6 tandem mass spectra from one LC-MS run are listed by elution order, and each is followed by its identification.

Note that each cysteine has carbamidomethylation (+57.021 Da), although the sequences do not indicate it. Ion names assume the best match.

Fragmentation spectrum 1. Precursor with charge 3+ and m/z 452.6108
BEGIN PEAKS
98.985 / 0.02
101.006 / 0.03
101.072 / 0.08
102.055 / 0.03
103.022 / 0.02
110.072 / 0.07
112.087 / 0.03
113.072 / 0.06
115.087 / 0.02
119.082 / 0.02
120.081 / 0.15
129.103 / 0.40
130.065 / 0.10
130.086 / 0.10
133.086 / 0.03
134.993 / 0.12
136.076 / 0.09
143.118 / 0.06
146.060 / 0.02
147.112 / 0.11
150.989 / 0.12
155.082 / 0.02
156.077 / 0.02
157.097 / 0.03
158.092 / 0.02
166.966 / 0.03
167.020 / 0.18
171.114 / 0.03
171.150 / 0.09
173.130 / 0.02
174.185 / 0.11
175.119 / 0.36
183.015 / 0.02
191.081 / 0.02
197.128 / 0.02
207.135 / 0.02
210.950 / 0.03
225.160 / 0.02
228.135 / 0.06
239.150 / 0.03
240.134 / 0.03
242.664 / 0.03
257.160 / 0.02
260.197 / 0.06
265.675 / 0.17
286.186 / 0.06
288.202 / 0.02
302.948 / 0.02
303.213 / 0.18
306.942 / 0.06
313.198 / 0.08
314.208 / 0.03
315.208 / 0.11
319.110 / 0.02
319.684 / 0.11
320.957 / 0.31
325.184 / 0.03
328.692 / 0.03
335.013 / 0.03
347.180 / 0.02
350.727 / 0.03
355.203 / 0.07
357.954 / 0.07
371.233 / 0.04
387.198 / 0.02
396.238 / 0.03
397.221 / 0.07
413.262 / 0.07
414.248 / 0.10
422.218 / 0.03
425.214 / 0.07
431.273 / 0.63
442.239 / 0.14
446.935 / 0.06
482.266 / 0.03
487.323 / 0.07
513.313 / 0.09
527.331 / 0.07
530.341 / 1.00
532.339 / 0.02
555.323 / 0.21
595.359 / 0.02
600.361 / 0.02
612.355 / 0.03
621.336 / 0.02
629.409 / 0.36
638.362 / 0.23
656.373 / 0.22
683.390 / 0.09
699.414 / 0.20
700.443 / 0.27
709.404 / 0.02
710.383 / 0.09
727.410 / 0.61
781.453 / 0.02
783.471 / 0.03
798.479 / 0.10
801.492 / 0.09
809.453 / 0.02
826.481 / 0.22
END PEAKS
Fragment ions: 147.112 [y1] | 431.273 [y4] | 530.341 [y5] | 265.675 [y5^2] | 629.409 [y6] | 315.208 [y6^2] | 700.443 [y7] | 350.727 [y7^2] | 171.114 [b2] | 527.331 [b5] | 656.373 [b6] | 328.692 [b6^2] | 727.410 [b7] | 826.481 [b8] | 129.103 [y1-H2O] | 130.086 [y1-NH3] | 413.262 [y4-H2O] | 414.248 [y4-NH3] | 513.313 [y5-NH3] | 257.160 [y5-NH3^2] | 638.362 [b6-H2O] | 319.684 [b6-H2O^2] | 709.404 [b7-H2O] | 710.383 [b7-NH3] | 355.203 [b7-H2O^2] | 809.453 [b8-NH3] | 143.118 [a2] | 699.414 [a7] | 798.479 [a8] | 446.935 [precursor-NH3^3] | 102.055 [Imm-E] | 112.087 [Imm-R-NH3]
Assignment: AVRLSEAVVARGK
Match confidence: high
Alternatives: none found

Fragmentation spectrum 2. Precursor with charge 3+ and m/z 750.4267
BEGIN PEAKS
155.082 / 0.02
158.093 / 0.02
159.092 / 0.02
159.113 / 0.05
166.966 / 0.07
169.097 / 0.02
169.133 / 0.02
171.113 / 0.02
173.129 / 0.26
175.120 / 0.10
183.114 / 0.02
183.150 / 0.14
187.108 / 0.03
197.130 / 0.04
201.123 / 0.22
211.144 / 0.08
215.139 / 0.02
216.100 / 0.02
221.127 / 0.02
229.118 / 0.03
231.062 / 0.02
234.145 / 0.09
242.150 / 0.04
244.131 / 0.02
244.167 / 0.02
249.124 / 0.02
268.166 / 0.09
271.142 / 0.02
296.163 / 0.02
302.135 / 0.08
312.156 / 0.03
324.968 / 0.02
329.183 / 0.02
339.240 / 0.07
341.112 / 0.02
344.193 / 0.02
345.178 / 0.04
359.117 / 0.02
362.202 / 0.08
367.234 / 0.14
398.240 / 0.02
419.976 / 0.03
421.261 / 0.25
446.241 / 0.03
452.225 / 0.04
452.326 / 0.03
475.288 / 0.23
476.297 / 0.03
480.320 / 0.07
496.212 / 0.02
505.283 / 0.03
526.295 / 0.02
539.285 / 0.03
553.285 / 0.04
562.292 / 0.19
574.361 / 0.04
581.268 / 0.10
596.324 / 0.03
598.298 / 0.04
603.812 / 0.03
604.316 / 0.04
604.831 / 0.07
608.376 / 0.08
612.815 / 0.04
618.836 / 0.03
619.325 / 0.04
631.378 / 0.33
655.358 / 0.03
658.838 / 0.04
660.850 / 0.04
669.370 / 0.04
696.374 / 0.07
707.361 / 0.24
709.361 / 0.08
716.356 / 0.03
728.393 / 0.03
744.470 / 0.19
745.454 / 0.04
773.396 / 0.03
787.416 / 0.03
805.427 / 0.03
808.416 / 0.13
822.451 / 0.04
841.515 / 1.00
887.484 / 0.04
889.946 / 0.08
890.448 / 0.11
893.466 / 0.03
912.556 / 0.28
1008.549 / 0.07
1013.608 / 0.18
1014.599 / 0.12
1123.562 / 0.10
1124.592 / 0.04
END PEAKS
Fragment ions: 234.145 [y2] | 362.202 [y3] | 475.288 [y4] | 574.361 [y5] | 631.378 [y6] | 744.470 [y7] | 841.515 [y8] | 421.261 [y8^2] | 912.556 [y9] | 1013.608 [y10] | 201.123 [b2] | 452.225 [b4] | 581.268 [b5] | 709.361 [b6] | 822.451 [b7] | 1008.549 [b9] | 562.292 [b10^2] | 618.836 [b11^2] | 344.193 [y3-H2O] | 345.178 [y3-NH3] | 183.114 [b2-H2O] | 805.427 [b7-NH3] | 446.241 [b8-H2O^2] | 553.285 [b10-H2O^2] | 660.850 [b12-NH3^2] | 173.129 [a2] | 159.113 [internal SV-CO] | 169.097 [internal AP] | 171.113 [internal LG] | 183.150 [internal PL-CO] | 187.108 [internal SV] | 197.130 [internal LT-H2O] | 211.144 [internal PL] | 215.139 [internal LT] | 216.100 [internal QS] | 229.118 [internal DL] | 242.150 [internal LQ] | 268.166 [internal PLG] | 302.135 [internal SVD] | 329.183 [internal LQS] | 367.234 [internal PLGV] | 398.240 [internal GVLQ] | 480.320 [internal PLGVL] | 608.376 [internal PLGVLQ]
Assignment: TVNHEKLSVDLTAPLGVLQSK
Match confidence: high
Alternatives: none found

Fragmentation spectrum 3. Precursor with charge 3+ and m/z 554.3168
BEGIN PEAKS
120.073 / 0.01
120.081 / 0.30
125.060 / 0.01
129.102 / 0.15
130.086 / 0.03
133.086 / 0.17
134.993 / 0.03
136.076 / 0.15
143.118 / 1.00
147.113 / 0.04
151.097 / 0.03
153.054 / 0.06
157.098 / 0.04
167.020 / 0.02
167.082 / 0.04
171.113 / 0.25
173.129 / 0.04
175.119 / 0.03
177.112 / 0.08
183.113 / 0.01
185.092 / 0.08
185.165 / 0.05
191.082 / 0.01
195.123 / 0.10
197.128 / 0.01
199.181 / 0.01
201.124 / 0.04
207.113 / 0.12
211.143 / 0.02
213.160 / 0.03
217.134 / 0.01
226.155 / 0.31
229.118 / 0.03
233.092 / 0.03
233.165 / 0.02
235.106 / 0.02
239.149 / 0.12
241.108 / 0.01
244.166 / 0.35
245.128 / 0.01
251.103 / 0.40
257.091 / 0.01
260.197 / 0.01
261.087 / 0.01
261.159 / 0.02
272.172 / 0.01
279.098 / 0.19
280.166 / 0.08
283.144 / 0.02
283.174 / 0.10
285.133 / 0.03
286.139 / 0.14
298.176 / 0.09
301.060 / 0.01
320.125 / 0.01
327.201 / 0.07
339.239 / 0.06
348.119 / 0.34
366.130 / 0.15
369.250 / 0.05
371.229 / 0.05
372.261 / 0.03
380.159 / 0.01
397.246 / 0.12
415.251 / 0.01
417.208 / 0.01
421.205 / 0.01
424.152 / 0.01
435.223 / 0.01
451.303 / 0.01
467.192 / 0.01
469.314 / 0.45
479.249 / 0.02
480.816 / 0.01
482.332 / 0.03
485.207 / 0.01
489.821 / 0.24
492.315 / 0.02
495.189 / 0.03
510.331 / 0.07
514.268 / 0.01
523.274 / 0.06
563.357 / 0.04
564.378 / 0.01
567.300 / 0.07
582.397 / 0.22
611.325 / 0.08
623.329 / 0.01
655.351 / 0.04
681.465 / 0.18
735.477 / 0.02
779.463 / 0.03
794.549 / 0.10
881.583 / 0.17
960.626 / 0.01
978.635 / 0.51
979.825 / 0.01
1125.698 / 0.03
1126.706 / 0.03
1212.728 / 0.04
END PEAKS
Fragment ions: 147.113 [y1] | 244.166 [y2] | 372.261 [y3] | 469.314 [y4] | 582.397 [y5] | 681.465 [y6] | 794.549 [y7] | 881.583 [y8] | 978.635 [y9] | 489.821 [y9^2] | 1125.698 [y10] | 563.357 [y10^2] | 1212.728 [y11] | 171.113 [b2] | 286.139 [b3] | 129.102 [y1-H2O] | 130.086 [y1-NH3] | 226.155 [y2-H2O] | 451.303 [y4-H2O] | 960.626 [y9-H2O] | 480.816 [y9-H2O^2] | 143.118 [a2] | 157.098 [internal PS-CO] | 167.082 [internal PS-H2O] | 173.129 [internal SL-CO] | 183.113 [internal SL-H2O] | 185.092 [internal PS] | 185.165 [internal LV-CO] | 201.124 [internal SL] | 207.113 [internal SF-CO] | 211.143 [internal LP] | 213.160 [internal LV] | 217.134 [internal FP-CO] | 229.118 [internal ID] | 233.092 [internal YS-H2O] | 235.106 [internal SF] | 245.128 [internal FP] | 251.103 [internal YS] | 279.098 [internal DY] | 280.166 [internal PSL-H2O] | 298.176 [internal PSL] | 339.239 [internal LPK] | 348.119 [internal DYS-H2O] | 366.130 [internal DYS] | 397.246 [internal PSLV] | 510.331 [internal PSLVL] | 120.081 [Imm-F] | 136.076 [Imm-Y] | 1126.706 [y10 isotope]
Assignment: GIDYSFPSLVLPKPK
Match confidence: high
Alternatives: none found

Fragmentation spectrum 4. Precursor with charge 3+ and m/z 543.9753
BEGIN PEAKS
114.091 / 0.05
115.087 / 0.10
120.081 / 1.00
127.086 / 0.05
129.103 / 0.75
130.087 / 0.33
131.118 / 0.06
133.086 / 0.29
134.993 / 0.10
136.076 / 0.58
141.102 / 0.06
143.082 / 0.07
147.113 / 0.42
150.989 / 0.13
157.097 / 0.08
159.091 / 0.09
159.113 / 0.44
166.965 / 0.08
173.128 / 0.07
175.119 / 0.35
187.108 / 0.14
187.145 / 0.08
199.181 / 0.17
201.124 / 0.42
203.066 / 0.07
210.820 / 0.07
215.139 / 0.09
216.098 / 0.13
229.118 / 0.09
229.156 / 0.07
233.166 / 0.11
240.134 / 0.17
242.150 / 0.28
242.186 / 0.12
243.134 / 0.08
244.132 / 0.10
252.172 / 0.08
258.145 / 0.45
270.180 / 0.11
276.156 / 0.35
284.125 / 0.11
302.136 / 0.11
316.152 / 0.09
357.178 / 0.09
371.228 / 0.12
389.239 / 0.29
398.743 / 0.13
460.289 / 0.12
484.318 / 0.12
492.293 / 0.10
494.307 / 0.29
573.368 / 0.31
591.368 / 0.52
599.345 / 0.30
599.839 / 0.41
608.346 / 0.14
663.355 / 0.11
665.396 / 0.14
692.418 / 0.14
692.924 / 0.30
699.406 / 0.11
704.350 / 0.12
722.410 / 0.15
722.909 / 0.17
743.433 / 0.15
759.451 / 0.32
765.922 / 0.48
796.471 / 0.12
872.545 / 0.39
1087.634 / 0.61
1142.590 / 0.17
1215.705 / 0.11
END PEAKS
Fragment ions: 147.113 [y1] | 276.156 [y2] | 389.239 [y3] | 759.451 [y6] | 872.545 [y7] | 1087.634 [y9] | 1215.705 [y10] | 608.346 [y10^2] | 722.410 [y12^2] | 765.922 [y13^2] | 187.108 [b2] | 302.136 [b3] | 129.103 [y1-H2O] | 130.087 [y1-NH3] | 258.145 [y2-H2O] | 371.228 [y3-H2O] | 484.318 [y4-H2O] | 492.293 [y8-NH3^2] | 599.345 [y10-H2O^2] | 599.839 [y10-NH3^2] | 284.125 [b3-H2O] | 159.113 [a2] | 316.152 [internal SDI] | 357.178 [internal DIQ] | 722.909 [y12^2 isotope]
Assignment: VSDIQSQLEKLIEK
Match confidence: high
Alternatives: none found

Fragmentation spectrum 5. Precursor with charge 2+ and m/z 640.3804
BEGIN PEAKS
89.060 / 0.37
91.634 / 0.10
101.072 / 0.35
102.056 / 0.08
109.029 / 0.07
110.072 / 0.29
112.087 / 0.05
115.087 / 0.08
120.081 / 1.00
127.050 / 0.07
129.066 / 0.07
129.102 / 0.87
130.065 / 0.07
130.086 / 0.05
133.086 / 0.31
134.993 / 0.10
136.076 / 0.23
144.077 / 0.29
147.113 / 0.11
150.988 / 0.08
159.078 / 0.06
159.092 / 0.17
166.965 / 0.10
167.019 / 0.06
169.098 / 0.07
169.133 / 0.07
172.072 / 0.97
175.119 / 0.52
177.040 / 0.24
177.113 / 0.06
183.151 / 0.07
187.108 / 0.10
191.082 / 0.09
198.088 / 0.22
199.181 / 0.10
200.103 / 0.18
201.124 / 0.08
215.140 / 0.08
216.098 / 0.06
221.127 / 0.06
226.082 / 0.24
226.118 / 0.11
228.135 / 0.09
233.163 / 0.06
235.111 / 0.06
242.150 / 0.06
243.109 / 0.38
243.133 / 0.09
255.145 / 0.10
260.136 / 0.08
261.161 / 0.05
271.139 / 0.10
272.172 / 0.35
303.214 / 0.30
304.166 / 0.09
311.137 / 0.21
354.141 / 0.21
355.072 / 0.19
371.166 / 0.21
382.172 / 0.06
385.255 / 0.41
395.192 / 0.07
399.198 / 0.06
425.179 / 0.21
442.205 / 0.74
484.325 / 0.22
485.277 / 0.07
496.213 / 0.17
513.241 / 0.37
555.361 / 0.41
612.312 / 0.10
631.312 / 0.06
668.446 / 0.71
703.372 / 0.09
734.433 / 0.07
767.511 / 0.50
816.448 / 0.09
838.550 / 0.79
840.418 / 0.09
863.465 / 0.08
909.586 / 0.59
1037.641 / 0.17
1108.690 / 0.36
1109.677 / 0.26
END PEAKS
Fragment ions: 147.113 [y1] | 399.198 [y3] | 513.241 [y4] | 612.312 [y5] | 215.140 [b2] | 484.325 [b4] | 555.361 [b5] | 668.446 [b6] | 767.511 [b7] | 129.102 [y1-H2O] | 130.086 [y1-NH3] | 382.172 [y3-NH3] | 496.213 [y4-NH3] | 110.072 [Imm-H] | 112.087 [Imm-R-NH3]
Assignment: LTRIAIVNHDK
Match confidence: high
Alternatives: none found

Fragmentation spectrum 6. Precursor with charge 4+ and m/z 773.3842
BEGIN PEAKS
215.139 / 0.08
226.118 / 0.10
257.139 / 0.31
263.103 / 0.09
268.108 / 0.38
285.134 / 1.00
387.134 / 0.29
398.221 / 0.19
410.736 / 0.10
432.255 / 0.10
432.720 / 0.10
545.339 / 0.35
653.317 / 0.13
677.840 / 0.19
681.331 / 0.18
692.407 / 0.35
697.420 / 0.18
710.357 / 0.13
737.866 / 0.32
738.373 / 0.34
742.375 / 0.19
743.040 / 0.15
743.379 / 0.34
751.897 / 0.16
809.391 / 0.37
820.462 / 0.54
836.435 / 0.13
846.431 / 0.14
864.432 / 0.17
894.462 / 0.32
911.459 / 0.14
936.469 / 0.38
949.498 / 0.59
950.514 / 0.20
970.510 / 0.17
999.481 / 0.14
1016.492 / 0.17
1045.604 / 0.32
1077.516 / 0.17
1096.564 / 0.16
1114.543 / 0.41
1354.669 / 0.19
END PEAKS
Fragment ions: 432.255 [y3] | 545.339 [y4] | 692.407 [y5] | 820.462 [y6] | 410.736 [y6^2] | 949.498 [y7] | 1096.564 [y8] | 1354.669 [y11] | 677.840 [y11^2] | 285.134 [b2] | 398.221 [b3] | 864.432 [b7] | 432.720 [b7^2] | 681.331 [b12^2] | 737.866 [b13^2] | 846.431 [b7-H2O] | 257.139 [a2] | 836.435 [a7] | 215.139 [internal LT] | 263.103 [internal FD] | 738.373 [b13^2 isotope]
Assignment: FHLDLTHPVEDGIFDSGNFEQFLREK
Match confidence: fairly high
Alternatives: none found

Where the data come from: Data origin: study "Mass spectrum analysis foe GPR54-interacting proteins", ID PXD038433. Species of origin: Mus musculus. Sample details: strain: RAW264.7; material: macrophage cell line whole-cell lysate; time: 20 minutes; extract: anti-Gpr54 immunoprecipitation, on-bead tryptic digest. Protein digestion was performed with trypsin. Instrument: Q Exactive, HCD.